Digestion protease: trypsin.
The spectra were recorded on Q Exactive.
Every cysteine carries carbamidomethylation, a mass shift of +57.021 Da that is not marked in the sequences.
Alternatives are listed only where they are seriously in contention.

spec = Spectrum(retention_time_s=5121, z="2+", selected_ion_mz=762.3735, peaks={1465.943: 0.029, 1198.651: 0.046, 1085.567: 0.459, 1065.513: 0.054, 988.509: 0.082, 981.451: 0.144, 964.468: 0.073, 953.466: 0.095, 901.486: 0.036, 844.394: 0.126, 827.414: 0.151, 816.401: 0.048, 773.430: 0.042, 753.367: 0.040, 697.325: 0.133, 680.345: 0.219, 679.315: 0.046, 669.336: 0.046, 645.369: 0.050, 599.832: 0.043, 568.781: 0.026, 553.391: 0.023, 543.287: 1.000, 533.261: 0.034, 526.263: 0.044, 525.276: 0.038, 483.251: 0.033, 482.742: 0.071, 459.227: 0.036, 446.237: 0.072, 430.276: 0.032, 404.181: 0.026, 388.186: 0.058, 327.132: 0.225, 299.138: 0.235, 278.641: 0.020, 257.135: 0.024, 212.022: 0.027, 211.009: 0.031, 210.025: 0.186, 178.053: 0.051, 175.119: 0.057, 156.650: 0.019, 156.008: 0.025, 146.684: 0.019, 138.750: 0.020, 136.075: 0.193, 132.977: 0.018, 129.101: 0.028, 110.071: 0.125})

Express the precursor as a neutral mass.
1522.732 Da, obtained as 2 × (m/z − 1.00728).

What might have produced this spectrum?
[Gln->pyro-Glu]-QLYATHFHPPSSR
Confidence: firm, 99%
Alternatives: none found

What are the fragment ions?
{"110.071": "Imm-H", "136.075": "Imm-Y", "175.119": "y1", "388.186": "b3", "446.237": "y4", "459.227": "b4", "482.742": "y8^2", "525.276": "y5-H2O", "526.263": "y5-NH3", "533.261": "y9^2", "543.287": "y5", "568.781": "y10^2", "669.336": "a6", "679.315": "b6-H2O", "680.345": "y6", "697.325": "b6", "753.367": "precursor-H2O^2", "816.401": "a7", "827.414": "y7", "844.394": "b7", "964.468": "y8", "981.451": "b8", "1065.513": "y9"}
Probably mixed in: YYLPSQQSQALAR, 2+, precursor 762.90. Ions: b2 327.132, y4 430.276, y6 645.369, y8 901.486, y9 988.509, y10 1085.567, y11 1198.651